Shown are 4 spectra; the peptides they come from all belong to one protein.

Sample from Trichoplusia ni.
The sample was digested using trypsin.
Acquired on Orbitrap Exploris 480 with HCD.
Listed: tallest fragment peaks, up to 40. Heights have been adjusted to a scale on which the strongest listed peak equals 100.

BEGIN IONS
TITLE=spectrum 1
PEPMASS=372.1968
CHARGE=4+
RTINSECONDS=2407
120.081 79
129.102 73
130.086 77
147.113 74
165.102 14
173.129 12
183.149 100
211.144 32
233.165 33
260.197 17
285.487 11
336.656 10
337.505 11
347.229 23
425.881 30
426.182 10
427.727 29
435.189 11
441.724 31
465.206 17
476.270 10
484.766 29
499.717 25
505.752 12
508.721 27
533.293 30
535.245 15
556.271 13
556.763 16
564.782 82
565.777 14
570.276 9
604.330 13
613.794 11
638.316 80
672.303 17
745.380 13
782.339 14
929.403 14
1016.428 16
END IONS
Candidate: PIFC[Carbamidomethyl]ARHAGESLK
Chance of being right: 99%
Explained peaks: 183.15 a2+, 564.78 y10++, 638.32 y11++, 120.08 F immonium, 130.09 y1-NH3+, 147.11 y1+, 129.10 y1-H2O+, 211.14 b2+, 441.72 b7++, 533.29 y5+, 425.88 y11+++, 484.77 y9++, 347.23 y3+, 260.20 y2+, 535.25 internal-FC[Carbamidomethyl]AR, 556.27 y10-NH3++, 604.33 y6+, 745.38 b6+, 505.75 b9++, 337.51 b9+++, 613.79 b11++, 476.27 y4+, 570.28 b10++

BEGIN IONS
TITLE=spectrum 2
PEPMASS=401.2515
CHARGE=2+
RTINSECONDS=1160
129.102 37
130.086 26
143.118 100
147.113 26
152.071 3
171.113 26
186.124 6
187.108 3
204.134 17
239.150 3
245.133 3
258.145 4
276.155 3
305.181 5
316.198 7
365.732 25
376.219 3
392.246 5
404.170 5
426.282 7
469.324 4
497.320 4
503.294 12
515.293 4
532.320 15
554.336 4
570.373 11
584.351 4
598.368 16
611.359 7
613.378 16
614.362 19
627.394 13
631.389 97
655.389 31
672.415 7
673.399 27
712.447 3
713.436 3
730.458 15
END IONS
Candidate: AVVRATGK
Chance of being right: 99%
Explained peaks: 143.12 a2+, 631.39 y6+, 129.10 y1-H2O+, 655.39 b7+, 130.09 y1-NH3+, 171.11 b2+, 147.11 y1+, 365.73 y7++, 614.36 y6-NH3+, 204.13 y2+, 613.38 y6-H2O+, 598.37 b6+, 730.46 y7+, 532.32 y5+, 627.39 a7+, 570.37 a6+, 316.20 y6++, 426.28 b4+, 186.12 y2-H2O+, 392.25 precursor-H2O++, 305.18 y3+, 515.29 y5-NH3+, 497.32 b5+, 469.32 a5+, 376.22 y4+, 712.45 y7-H2O+, 713.44 y7-NH3+, 187.11 y2-NH3+

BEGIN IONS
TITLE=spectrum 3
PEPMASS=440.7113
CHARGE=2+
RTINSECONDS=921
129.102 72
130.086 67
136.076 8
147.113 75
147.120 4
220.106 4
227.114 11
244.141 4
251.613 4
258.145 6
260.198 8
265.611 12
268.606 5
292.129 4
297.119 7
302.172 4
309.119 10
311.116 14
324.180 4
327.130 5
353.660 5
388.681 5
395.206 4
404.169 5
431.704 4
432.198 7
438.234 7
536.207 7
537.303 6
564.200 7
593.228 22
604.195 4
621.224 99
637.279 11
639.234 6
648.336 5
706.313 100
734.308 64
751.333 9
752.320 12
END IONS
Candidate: SRC[Carbamidomethyl]C[Carbamidomethyl]GLK
Chance of being right: 98%
Explained peaks: 706.31 a6+, 621.22 b5+, 147.11 y1+, 129.10 y1-H2O+, 130.09 y1-NH3+, 734.31 b6+, 593.23 a5+, 311.12 b5++, 227.11 b2-NH3+, 637.28 y5+, 260.20 y2+, 564.20 b4+, 432.20 precursor-NH3++, 536.21 a4+, 404.17 b3+, 388.68 y6-NH3++, 604.20 b5-NH3+, 431.70 precursor-H2O++, 244.14 b2+

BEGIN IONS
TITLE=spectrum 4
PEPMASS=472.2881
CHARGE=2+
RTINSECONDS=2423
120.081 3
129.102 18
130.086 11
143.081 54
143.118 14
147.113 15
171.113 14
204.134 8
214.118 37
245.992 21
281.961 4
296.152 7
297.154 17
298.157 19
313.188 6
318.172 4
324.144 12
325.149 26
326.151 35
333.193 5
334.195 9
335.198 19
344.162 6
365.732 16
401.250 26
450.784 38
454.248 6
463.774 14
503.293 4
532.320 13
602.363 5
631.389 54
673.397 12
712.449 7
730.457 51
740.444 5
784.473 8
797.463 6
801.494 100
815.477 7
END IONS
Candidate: [Carbamyl]-VAVVRATGK
Chance of being right: 85%
Explained peaks: 801.49 y8+, 631.39 y6+, 143.08 b1+, 730.46 y7+, 214.12 b2+, 401.25 y8++, 129.10 y1-H2O+, 365.73 y7++, 147.11 y1+, 143.12 internal-AV-CO, 171.11 internal-AV, 463.77 precursor-NH3++, 532.32 y5+, 130.09 y1-NH3+, 784.47 y8-NH3+, 204.13 y2+, 712.45 y7-H2O+, 797.46 b8+, 313.19 b3+, 740.44 b7+

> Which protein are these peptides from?
Brain tumor protein-like (LOC113508404, A0A7E5X1Z5).

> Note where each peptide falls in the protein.
PIFCARHAGESLK (173-185), VAVVRATGK (660-668), AVVRATGK (661-668), SRCCGLK (831-837).

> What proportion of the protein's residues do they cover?
Of the 863 residues in the protein, the peptides cover 29, or 3%.